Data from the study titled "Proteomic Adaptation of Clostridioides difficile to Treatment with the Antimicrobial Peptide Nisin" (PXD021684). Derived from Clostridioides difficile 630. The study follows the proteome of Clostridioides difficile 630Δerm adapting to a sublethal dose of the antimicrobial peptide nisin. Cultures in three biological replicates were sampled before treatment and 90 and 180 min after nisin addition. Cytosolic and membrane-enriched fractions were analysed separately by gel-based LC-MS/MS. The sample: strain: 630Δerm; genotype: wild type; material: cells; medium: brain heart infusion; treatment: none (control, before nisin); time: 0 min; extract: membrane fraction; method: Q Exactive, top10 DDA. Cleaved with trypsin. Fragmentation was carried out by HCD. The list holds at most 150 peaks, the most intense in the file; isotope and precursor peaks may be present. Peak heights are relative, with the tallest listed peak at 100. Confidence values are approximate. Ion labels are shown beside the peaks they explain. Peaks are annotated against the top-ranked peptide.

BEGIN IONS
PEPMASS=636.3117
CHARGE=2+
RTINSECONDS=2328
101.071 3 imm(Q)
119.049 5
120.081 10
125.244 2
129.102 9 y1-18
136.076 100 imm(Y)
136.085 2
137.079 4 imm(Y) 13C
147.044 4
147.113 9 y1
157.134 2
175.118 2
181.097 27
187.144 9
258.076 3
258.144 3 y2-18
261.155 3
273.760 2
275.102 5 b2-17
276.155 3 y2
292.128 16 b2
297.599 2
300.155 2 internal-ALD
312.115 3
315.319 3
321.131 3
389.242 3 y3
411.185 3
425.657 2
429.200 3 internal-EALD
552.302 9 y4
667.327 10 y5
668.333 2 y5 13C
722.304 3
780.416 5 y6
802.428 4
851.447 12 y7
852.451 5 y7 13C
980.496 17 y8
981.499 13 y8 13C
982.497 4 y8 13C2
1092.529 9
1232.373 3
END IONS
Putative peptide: YQEALDYLEK
Reliability: 99%
Mods: none; From protein: Glycosyltransferase (CD630_02400, Q18CX6); Location: 214-223; Measured neutral mass: 1270.609 Da